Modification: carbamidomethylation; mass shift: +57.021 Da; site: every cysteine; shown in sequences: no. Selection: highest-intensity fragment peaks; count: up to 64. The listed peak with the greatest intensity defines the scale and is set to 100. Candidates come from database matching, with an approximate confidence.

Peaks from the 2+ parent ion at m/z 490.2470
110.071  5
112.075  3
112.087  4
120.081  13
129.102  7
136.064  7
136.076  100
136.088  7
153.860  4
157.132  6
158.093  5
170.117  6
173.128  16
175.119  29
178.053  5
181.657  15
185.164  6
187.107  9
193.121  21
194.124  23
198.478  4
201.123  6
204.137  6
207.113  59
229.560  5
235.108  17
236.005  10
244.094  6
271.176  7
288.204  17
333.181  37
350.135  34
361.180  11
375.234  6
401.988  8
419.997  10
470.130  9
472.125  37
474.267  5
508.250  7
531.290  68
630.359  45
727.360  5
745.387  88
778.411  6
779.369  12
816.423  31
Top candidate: YADVGGELR
Probability: 99%
Alternative assignments: none found
PTMs: none; Chemical formula: C42H66N12O15; Precursor error: +2.4 ppm; Bond coverage: 7 of 8; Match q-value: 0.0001; Source protein: 3-methyl-2-oxobutanoate hydroxymethyltransferase (panB, P9WIL7); Organism: Mycobacterium tuberculosis; Precursor neutral mass: 978.479 Da; Order not shown by the fragments: G6-E7
Identified fragments: Y immonium 136.076; y7 745.387; y5 531.290; a2 207.113; y6 630.359; b3 350.135; y8 816.423; y1 175.119; b2 235.108; y2 288.204; y2-NH3 271.176; internal-GGE 244.094; y4 474.267; y1-NH3 158.093; R-NH3 immonium 112.087

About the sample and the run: Biological source: Mycobacterium tuberculosis H37Rv. The protein sample was treated with trypsin for digestion. The peptides were measured on Orbitrap Eclipse.